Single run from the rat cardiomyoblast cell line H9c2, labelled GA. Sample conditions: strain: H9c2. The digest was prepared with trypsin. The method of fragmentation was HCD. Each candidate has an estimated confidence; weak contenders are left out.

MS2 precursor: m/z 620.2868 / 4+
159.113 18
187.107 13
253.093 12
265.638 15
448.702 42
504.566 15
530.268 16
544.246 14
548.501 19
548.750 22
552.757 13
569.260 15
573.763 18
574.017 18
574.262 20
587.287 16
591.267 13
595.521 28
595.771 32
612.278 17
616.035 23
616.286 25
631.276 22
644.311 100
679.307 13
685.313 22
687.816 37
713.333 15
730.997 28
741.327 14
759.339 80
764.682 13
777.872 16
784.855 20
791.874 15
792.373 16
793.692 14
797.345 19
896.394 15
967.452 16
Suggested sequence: VSTHDQELGHLNNHHN(deam)GGPGGSGR (prob. 99%)
Modified residues: deamidation on N16 | Chemical formula: C100H152N38O37 | Precursor error: +0.0 ppm | Measured neutral mass: 2477.118 Da
Matched peaks: 530.268 y6 | 265.638 y6(2+) | 587.287 y7 | 644.311 y8 | 759.339 y9 | 896.394 y10 | 448.702 y10(2+) | 631.276 y13(2+) | 687.816 y14(2+) | 504.566 y15(3+) | 784.855 y16(2+) | 685.313 y20(3+) | 730.997 y21(3+) | 548.501 y21(4+) | 764.682 y22(3+) | 573.763 y22(4+) | 793.692 y23(3+) | 595.521 y23(4+) | 187.107 b2 | 797.345 b7 | 967.452 b9 | 552.757 b10(2+) | 791.874 b14(2+) | 612.278 b16(3+) | 741.327 y9-H2O | 679.307 y14-NH3(2+) | 544.246 b10-NH3(2+) | 159.113 a2 | 616.035 p-NH3(4+) | 253.093 HD internal | 548.750 y21(4+) iso1 | 574.017 y22(4+) iso1 | 595.771 y23(4+) iso1 | 616.286 p-NH3(4+) iso1 | 792.373 b14(2+) iso1